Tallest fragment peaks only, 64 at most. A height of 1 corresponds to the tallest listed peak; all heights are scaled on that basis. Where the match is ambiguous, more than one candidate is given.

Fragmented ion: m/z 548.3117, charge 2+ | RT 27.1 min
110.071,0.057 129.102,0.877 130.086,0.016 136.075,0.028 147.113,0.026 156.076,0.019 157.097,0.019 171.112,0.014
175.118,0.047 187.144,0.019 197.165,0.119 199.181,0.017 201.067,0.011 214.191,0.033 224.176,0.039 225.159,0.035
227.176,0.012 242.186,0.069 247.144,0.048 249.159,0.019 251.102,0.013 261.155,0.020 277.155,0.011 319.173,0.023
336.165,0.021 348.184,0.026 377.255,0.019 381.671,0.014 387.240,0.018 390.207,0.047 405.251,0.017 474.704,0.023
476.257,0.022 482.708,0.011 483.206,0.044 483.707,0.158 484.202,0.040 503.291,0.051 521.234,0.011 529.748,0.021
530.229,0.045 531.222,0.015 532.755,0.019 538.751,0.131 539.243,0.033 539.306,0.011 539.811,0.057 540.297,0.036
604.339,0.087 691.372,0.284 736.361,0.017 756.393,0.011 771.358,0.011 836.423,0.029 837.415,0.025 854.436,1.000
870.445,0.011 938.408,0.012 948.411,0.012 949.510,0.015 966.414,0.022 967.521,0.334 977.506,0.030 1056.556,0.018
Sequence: KIYSTLAGSR
Confidence in the match: 99%
Mods: none
Chemical formula: C48H82N14O15
Share of listed intensity explained: 51%
Cleavages seen: 8 of 9
Peak assignments:
m/z 136.075: Imm-Y
m/z 175.118: y1
m/z 214.191: a2
m/z 224.176: b2-H2O
m/z 225.159: b2-NH3
m/z 242.186: b2
m/z 249.159: int(IY-CO)
m/z 251.102: int(YS)
m/z 277.155: int(IY)
m/z 319.173: y3
m/z 377.255: a3
m/z 387.240: b3-H2O
m/z 390.207: y4
m/z 405.251: b3
m/z 503.291: y5
m/z 539.306: prec-H2O 2+
m/z 604.339: y6
m/z 691.372: y7
m/z 836.423: y8-H2O
m/z 837.415: y8-NH3
m/z 854.436: y8
m/z 949.510: y9-H2O
m/z 967.521: y9

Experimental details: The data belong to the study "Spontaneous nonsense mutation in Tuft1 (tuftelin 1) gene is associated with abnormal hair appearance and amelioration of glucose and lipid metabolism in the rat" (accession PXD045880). Sample: Rattus norvegicus. Sample conditions: strain: BXH6 recombinant inbred; material: liver; genotype: wild type. Digestion of the proteins employed trypsin. Instrument and fragmentation method: Orbitrap Exploris 480, HCD.